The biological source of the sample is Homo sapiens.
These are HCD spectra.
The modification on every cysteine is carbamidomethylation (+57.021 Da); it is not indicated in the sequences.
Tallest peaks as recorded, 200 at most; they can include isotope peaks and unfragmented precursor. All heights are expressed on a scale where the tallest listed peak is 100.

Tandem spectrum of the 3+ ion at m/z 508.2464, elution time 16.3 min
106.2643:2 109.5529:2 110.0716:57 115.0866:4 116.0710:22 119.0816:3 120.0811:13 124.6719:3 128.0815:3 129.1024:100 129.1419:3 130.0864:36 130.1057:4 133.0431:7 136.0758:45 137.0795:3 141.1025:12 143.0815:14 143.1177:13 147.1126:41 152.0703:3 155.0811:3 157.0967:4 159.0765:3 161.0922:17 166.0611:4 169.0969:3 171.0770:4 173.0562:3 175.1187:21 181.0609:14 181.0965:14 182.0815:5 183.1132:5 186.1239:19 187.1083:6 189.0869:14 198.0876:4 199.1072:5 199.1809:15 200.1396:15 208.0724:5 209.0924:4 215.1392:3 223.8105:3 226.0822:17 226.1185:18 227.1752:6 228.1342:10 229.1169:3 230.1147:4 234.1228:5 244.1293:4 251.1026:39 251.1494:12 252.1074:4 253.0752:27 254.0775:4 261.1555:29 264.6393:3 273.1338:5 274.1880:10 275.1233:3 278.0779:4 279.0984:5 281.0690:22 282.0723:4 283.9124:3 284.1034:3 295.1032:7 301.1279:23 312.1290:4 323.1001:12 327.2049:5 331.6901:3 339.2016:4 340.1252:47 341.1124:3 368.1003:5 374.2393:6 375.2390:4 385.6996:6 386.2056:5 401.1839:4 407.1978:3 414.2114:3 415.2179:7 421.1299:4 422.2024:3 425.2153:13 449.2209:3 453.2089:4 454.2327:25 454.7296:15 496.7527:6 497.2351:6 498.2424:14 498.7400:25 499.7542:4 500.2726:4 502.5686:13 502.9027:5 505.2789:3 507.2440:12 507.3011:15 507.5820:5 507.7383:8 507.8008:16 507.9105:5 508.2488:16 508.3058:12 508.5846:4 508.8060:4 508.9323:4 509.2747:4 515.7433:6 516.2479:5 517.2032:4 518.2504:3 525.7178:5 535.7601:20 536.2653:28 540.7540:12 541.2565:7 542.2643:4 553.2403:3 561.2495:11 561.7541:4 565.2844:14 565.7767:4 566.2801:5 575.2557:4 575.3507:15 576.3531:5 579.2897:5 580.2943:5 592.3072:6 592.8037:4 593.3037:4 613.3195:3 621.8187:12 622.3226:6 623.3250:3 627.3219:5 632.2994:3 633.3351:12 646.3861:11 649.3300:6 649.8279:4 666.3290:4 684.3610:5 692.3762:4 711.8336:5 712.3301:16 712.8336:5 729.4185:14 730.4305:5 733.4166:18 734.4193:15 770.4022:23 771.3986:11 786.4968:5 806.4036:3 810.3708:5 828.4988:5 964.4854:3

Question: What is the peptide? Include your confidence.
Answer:
- [Gln->pyro-Glu]-QNNLYHHCVINK: 99%

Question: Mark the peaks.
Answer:
- 147.1126: y1+
- 261.1555: y2+
- 374.2393: y3+
- 633.3351: y5+
- 770.4022: y6+
- 385.6996: y6++
- 454.2327: y7++
- 535.7601: y8++
- 592.3072: y9++
- 649.3300: y10++
- 226.0822: b2+
- 340.1252: b3+
- 453.2089: b4+
- 525.7178: b8++
- 575.2557: b9++
- 129.1024: y1-H2O+
- 130.0864: y1-NH3+
- 244.1293: y2-NH3+
- 208.0724: b2-H2O+
- 323.1001: b3-NH3+
- 517.2032: b8-NH3++
- 198.0876: a2+
- 312.1290: a3+
- 425.2153: a4+
- 502.5686: precursor-NH3+++
- 508.2488: precursor+++
- 327.2049: int(VIN)
- 414.2114: int(LYH)
- 110.0716: immonium H
- 133.0431: immonium C(cam)
- 136.0758: immonium Y
- 130.1057: y1-H2O+ M+1
- 137.0795: immonium Y M+1
- 502.9027: precursor-NH3+++ M+1
- 508.5846: precursor+++ M+1
- 592.8037: y9++ M+1
- 593.3037: y9++ M+2
- 649.8279: y10++ M+1
- 771.3986: y6+ M+1

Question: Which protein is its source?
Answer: Nuclear pore complex protein Nup160 (NUP160, Q12769), residues 1302 to 1313.